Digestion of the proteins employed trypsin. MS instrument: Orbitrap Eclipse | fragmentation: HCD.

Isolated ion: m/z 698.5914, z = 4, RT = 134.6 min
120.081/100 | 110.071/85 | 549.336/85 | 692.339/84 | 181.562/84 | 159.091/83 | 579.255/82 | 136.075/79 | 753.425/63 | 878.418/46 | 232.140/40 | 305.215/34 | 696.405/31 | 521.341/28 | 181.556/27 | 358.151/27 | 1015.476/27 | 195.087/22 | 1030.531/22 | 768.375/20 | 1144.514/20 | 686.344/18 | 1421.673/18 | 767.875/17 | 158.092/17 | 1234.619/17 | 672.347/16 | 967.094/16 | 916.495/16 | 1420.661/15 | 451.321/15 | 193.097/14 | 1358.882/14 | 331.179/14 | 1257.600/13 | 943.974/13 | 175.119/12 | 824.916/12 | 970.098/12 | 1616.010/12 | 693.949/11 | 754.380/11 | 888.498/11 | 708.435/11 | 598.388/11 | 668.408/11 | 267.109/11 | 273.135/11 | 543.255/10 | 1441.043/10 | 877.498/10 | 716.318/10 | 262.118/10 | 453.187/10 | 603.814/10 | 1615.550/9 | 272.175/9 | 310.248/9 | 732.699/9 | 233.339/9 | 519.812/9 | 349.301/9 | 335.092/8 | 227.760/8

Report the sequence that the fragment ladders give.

Precursor at m/z 698.5914 and 4+, hence neutral mass 2790.336 Da.

y series, read from the C-terminus, starting from water plus a proton (19.018):
y1 175.119: +156.101 = R
y2 232.140: +57.021 = G
y ion 579.255: +347.115 = an open gap
y ion 692.339: +113.084 = L/I
y ion 878.418: +186.079 = W
y ion 1015.476: +137.058 = H
y ion 1144.514: +129.038 = E
y ion 1257.600: +113.086 = L/I
y ion 1420.661: +163.061 = Y
From the final y ion to the whole peptide (MH+): 1370.68 = an open gap

The b series is read from the N-terminus and starts from a proton (1.007):
b2 549.336: +548.329 = a gap consistent with F + P, or L/I + M, after taking off the terminal +304.21
b3 696.405: +147.069 = F
b4 753.425: +57.020 = G
b5 916.495: +163.070 = Y
b6 1030.531: +114.036 = N
b8 1234.619: +204.088 = a gap consistent with F + G

From b 1234.619, y 1420.661 and the neutral mass: 137.07 = H

Reading, N- to C-terminus: {548.329}FGYN{204.088}HYLEHWL{347.115}GR (unresolved stretches are given as masses). I and L are not distinguished.

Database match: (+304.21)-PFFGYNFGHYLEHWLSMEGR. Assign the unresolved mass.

548.329 Da is (+304.21)-PF, whose residues add up to 548.328.
204.088 Da is FG, whose residues add up to 204.090.
347.115 Da is SME, whose residues add up to 347.115.
Whole peptide: calculated 2790.334 Da, measured 2790.336.

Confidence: very high
Annotation: Imm-F 120.081 | Imm-H 110.071 | b2 549.336 | y6 692.339 | Imm-W 159.091 | y5 579.255 | Imm-Y 136.075 | b4 753.425 | y7 878.418 | y2 232.140 | intact tag 305.215 | b3 696.405 | a2 521.341 | int GHY 358.151 | y8 1015.476 | int GH 195.087 | b6 1030.531 | b10^2 13C 768.375 | y9 1144.514 | b9^2 686.344 | y11 13C 1421.673 | b10^2 767.875 | y1-NH3 158.092 | b8 1234.619 | b5 916.495 | y11 1420.661 | y10 1257.600 | y1 175.119 | a5 888.498 | a3 668.408 | int EH 267.109 | int HYLE 543.255 | int NF 262.118 | int EHW 453.187